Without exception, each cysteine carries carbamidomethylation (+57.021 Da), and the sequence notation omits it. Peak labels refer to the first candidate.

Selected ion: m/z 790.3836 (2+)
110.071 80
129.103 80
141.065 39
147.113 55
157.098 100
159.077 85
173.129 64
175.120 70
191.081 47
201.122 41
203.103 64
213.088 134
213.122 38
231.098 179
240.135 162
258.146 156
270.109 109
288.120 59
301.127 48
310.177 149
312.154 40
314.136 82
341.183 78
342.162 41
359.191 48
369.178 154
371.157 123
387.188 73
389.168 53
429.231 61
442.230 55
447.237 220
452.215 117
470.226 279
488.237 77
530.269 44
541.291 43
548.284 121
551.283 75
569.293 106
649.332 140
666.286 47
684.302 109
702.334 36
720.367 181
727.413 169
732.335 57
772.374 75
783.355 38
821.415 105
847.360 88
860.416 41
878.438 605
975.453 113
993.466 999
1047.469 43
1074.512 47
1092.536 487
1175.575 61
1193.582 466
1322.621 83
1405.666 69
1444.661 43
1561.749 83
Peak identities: y_1 (147.113); y_2 (310.177); y_3 (447.237); y_4 (548.284); y_5 (649.332); y_6 (720.367); y_7 (821.415); y_8 (878.438); y_9 (993.466); y_10 (1092.536); y_11 (1193.582); y_12 (1322.621); b_2 (157.098); b_3 (258.146); b_4 (387.188); b_5 (488.237); b_7 (702.334); y_4-18 (530.269); y_9-18 (975.453); y_11-18 (1175.575); y_13-18 (1405.666); y_14-17^2 (732.335); b_3-18 (240.135); b_4-18 (369.178); b_5-18 (470.226); b_6-18 (569.293); a_2 (129.103); a_4 (359.191); internal GT-18 (141.065); internal GT (159.077); internal TV-28 (173.129); internal TV (201.122); internal TT (203.103); internal TE-18 (213.088); internal TE (231.098); internal GTE-18 (270.109); internal GTE (288.120); internal GTET (389.168); imm H (110.071)
Best hit: VGTETVDGTATTHYK
Match probability: 99%
Chemical formula: C67H106N18O26
Mass error: +0.1 ppm
Intensity explained: 78%
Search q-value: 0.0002
Organism: Streptomyces rimosus
Precursor neutral mass: 1578.753 Da
Order taken from the database: V1-G2

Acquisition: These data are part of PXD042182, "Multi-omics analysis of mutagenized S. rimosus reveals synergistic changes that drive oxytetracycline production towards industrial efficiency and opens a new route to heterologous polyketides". Taxonomy: Streptomyces rimosus subsp. rimosus. Conditions of this sample: material: cells. Proteins were subjected to digestion with trypsin. The peptides were measured on Q Exactive HF. Fragment peaks have been charge-reduced to 1+ wherever their charge could be determined.